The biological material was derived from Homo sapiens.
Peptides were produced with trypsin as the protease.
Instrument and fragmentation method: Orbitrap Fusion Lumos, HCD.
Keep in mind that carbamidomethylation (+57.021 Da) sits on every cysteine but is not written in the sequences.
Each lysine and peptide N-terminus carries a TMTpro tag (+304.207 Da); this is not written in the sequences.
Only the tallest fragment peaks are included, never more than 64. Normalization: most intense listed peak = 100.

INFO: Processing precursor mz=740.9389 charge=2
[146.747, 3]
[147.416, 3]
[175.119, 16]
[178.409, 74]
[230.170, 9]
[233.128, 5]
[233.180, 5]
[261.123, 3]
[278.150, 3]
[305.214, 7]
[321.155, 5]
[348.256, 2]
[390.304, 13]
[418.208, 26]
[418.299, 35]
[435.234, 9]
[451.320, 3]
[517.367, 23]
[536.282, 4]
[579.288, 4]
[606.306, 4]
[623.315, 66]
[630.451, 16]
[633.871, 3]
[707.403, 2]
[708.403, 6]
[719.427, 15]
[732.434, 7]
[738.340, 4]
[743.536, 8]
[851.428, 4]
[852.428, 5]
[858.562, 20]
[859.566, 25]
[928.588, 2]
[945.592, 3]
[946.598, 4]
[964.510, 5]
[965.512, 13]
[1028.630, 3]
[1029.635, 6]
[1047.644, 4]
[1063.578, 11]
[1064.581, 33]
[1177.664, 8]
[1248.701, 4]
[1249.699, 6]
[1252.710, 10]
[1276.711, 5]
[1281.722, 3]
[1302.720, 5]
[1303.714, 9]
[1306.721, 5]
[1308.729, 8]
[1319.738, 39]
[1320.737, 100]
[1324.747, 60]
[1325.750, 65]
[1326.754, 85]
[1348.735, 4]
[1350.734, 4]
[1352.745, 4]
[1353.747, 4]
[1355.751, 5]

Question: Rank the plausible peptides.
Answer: IVLIDSTPYR (prob. 99%)

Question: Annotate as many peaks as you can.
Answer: [(175.12, "y1"), (435.23, "y3"), (536.28, "y4"), (623.32, "y5"), (738.34, "y6"), (851.43, "y7"), (964.51, "y8"), (1063.58, "y9"), (418.30, "b1"), (517.37, "b2"), (630.45, "b3"), (743.54, "b4"), (858.56, "b5"), (945.59, "b6"), (321.16, "y2-NH3"), (418.21, "y3-NH3"), (1028.63, "b7-H2O"), (390.30, "a1"), (305.21, "whole tag")]

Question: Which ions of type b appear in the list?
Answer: b1, b2, b3, b4, b5 and b6.